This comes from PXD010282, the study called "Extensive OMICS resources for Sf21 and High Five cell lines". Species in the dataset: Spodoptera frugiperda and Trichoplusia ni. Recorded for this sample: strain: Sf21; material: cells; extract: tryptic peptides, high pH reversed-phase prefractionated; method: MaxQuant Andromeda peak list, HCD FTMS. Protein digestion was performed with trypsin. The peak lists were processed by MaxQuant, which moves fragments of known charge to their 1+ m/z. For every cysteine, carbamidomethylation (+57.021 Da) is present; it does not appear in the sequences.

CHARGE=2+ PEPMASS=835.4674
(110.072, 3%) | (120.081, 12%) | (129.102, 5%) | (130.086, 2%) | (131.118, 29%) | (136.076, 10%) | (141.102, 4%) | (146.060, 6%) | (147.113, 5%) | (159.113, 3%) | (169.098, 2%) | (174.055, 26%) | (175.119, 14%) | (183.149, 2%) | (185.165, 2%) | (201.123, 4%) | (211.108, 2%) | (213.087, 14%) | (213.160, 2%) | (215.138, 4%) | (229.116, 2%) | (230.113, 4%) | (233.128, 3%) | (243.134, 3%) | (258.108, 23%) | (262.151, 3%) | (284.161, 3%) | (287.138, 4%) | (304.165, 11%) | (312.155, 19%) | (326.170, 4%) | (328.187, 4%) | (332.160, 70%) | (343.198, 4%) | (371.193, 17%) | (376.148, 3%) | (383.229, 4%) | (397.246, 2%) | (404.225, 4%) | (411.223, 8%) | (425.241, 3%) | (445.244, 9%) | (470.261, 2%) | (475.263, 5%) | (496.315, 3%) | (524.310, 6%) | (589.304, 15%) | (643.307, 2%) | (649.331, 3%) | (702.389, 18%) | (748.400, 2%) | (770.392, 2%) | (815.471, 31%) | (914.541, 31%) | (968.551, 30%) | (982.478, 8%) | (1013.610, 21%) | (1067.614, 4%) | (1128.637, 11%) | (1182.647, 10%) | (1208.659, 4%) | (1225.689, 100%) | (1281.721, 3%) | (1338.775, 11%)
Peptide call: LW(diox)LPDVVLLNAAASR
Confidence: highly likely
Modifications: dioxidation on W2; Formula: C76H124N20O22; Monoisotopic mass: 1668.9199 Da; Explained intensity: 66%; From protein: SFRICE_014856 (SFRICE_014856, A0A2H1WEZ3); Organism: Spodoptera frugiperda; Observed mass: 1668.920 Da; Order taken from the database: L1-W2
Ions assigned:
1225.689 → y12
332.160 → b2
914.541 → y9
815.471 → y8
968.551 → b8
1013.610 → y10
312.155 → int PDV
702.389 → y7
589.304 → y6
213.087 → int PD
175.119 → y1
1128.637 → y11
1338.775 → y13
304.165 → a2
445.244 → b3
411.223 → int PDVV
524.310 → int PDVVL
475.263 → y5
230.113 → int AAS
326.170 → int LPD
404.225 → y4
1208.659 → y12-17
262.151 → y2
425.241 → int LPDV
213.160 → int VL
185.165 → int VL-28